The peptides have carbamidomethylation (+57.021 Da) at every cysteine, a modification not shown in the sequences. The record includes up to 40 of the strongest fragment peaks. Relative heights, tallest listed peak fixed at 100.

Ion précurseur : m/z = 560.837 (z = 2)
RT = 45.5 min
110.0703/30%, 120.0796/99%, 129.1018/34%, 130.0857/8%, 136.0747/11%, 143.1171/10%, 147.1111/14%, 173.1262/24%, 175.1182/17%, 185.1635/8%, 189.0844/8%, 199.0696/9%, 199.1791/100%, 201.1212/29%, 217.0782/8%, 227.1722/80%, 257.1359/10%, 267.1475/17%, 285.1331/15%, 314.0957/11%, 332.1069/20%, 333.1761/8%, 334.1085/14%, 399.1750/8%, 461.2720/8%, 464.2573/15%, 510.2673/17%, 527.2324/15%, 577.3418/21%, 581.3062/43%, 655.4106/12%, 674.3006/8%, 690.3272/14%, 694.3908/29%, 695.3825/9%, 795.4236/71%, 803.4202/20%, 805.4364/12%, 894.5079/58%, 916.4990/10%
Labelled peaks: 175.1182 -> y1 | 510.2673 -> y4 | 581.3062 -> y5 | 694.3908 -> y6 | 795.4236 -> y7 | 894.5079 -> y8 | 227.1722 -> b2 | 199.1791 -> a2 | 120.0796 -> immonium F
ID: LLVTLASTFR
Confidence in the match: almost certain, 99%
Share of listed intensity explained: 54%; Bond coverage: 6 of 9; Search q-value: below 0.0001; Measured neutral mass: 1119.659 Da; Order not shown by the fragments: S7-F9

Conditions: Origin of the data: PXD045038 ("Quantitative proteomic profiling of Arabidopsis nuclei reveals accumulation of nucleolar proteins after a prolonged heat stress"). Taxon: Arabidopsis thaliana. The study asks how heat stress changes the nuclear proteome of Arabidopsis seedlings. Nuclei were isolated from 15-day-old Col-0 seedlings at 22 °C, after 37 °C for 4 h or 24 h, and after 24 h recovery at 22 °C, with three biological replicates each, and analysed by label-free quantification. Recorded for this sample: strain: Col-0; material: seedling nuclei; time: 15-day-old seedlings; medium: MS medium with 1% sucrose; extract: nuclear protein extract. The proteins underwent trypsin digestion. Analysis was carried out on Q Exactive Plus.